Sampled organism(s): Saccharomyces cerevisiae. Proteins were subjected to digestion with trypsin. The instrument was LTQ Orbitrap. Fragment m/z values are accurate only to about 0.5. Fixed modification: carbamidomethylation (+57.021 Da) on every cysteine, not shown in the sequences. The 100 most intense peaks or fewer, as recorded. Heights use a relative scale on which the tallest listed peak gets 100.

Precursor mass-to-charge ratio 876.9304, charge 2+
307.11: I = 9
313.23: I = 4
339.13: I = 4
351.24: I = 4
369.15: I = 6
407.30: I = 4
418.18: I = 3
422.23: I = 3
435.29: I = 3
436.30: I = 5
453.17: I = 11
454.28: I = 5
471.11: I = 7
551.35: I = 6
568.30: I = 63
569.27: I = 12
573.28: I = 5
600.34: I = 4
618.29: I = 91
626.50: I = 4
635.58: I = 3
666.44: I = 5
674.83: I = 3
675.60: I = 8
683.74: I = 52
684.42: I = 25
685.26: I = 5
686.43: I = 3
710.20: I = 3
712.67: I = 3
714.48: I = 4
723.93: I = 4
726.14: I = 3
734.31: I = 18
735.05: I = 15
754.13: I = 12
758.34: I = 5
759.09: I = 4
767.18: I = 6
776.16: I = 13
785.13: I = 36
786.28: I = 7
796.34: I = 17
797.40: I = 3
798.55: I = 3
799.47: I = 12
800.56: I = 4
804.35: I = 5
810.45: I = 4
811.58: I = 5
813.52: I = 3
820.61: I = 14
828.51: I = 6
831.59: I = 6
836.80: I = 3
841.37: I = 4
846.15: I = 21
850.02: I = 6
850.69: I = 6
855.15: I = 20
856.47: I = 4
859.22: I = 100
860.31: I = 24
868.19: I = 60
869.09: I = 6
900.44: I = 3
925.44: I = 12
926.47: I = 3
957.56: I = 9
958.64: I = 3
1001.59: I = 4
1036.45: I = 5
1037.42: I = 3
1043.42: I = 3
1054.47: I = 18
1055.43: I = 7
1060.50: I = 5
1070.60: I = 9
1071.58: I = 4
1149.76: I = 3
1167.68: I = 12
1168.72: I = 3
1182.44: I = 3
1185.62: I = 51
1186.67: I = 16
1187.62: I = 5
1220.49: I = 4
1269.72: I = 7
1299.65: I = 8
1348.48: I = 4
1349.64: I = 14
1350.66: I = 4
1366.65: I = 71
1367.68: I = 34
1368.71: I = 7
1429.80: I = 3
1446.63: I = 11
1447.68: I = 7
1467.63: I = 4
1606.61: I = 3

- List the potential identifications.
  IATTPSKEEIDNFCK 0.99

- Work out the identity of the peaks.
  307.11 [y(2)], 369.15 [b(4)-H2O], 436.30 [y(3)-H2O], 568.30 [y(4)], 569.27 [y(4) isotope], 683.74 [y(11)²⁺], 734.31 [y(12)²⁺], 776.16 [y(13)-H2O²⁺], 785.13 [y(13)²⁺], 796.34 [y(6)], 797.40 [y(6) isotope], 810.45 [b(8)-H2O], 820.61 [y(14)²⁺], 828.51 [b(8)], 868.19 [precursor-H2O²⁺], 925.44 [y(7)], 926.47 [y(7) isotope], 957.56 [b(9)], 958.64 [b(9) isotope], 1036.45 [y(8)-H2O], 1054.47 [y(8)], 1055.43 [y(8) isotope], 1070.60 [b(10)], 1071.58 [b(10) isotope], 1167.68 [b(11)-H2O], 1185.62 [b(11)], 1186.67 [b(11) isotope], 1269.72 [y(10)], 1299.65 [b(12)], 1349.64 [y(11)-NH3], 1350.66 [y(11)-NH3 isotope], 1366.65 [y(11)], 1367.68 [y(11) isotope], 1429.80 [b(13)-NH3], 1446.63 [b(13)], 1447.68 [b(13) isotope], 1467.63 [y(12)]